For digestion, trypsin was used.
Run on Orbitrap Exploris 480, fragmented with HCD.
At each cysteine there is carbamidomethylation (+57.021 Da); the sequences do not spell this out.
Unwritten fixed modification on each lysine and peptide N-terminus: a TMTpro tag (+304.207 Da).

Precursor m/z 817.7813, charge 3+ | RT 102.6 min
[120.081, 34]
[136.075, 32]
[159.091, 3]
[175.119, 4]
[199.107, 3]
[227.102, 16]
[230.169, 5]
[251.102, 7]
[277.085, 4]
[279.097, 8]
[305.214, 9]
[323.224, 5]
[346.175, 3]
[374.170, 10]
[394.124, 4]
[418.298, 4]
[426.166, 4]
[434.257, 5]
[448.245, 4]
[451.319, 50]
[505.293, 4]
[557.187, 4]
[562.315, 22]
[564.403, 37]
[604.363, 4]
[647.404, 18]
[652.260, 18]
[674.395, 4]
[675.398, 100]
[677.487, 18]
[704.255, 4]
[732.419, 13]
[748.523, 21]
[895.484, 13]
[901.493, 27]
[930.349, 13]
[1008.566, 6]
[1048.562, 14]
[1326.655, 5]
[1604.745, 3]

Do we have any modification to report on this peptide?
No modification to report.

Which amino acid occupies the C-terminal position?
The residue is lysine (K).

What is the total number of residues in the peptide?
16 amino acid residues.

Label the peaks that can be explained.
ion	m/z
b4+	675.398
y1+	451.319
y2+	564.403
imm(F)	120.081
imm(Y)	136.075
b6+	901.493
b3+	562.315
y4+	748.523
a4+	647.404
y3+	677.487
internal PEFYD	652.260
internal PE	227.102
b7+	1048.562
internal PEF	374.170
whole tag	305.214
internal YD	279.097
internal YD-CO	251.102
b1+	434.257
b9+	1326.655
internal FYD	426.166
b2+	505.293
internal DYD	394.124
internal YDYD	557.187
internal PE-CO	199.107
b11+	1604.745

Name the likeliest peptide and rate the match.
  EAGIPEFYDYDVALIK, 99%

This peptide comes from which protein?
Complement factor B (CFB, P00751), residues 566 to 581.